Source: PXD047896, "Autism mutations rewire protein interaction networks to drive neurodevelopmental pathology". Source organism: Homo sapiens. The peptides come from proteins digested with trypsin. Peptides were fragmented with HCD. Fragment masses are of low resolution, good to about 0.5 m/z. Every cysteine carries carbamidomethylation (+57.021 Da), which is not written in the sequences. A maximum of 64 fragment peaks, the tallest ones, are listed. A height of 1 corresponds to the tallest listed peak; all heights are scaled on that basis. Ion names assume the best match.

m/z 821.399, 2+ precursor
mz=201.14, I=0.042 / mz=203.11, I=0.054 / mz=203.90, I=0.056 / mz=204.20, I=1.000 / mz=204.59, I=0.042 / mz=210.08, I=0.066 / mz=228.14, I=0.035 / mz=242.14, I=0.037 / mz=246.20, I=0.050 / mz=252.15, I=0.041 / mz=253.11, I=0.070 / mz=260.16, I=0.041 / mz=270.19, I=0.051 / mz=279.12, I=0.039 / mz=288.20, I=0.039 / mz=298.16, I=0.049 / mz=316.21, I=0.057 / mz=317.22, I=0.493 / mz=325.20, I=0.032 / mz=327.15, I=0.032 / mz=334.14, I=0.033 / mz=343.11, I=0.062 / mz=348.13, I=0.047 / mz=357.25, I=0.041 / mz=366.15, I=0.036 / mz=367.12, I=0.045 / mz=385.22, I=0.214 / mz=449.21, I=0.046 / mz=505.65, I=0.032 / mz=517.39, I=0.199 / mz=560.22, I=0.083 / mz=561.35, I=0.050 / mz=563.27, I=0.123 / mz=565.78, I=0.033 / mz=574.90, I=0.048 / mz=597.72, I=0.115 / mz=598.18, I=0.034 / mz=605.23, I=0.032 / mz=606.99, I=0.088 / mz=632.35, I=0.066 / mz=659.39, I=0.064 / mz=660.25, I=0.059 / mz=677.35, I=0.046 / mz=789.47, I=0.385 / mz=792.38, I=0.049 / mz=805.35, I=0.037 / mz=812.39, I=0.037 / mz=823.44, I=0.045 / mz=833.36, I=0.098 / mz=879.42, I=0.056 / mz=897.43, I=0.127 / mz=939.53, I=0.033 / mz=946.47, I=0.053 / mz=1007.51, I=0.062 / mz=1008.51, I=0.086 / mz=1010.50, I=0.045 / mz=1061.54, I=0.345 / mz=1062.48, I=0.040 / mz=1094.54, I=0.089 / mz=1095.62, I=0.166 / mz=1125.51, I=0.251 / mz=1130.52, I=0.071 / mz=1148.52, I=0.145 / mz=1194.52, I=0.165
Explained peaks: y2 +GK at 204.20, y3 +I at 317.22, y5 +SL at 517.39, y6 +D at 632.35, b2 +WM[Oxidation] at 334.14, b3 +D at 449.21, b4 +R at 605.23, b6 +YE at 897.43, b7 +I at 1010.50, b8 +D at 1125.51, b8 2+ at 563.27, b9 2+ +S at 606.99, b2-H2O at 316.21, b6-H2O at 879.42, b9-H2O at 1194.52, y10 2+ or b9-H2O 2+ at 597.72, precursor-H2O 2+ at 812.39
Rank 1: WM[Oxidation]DRYEIDSLIGK 0.90 or W[Oxidation]MDRYEIDSLIGK 0.05
The fragments leave the site open.
Molecular formula: C73H112N18O23S
Calculated monoisotopic mass: 1640.7868 Da
Bond coverage: 9 of 12
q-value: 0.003
Protein's organism: Homo sapiens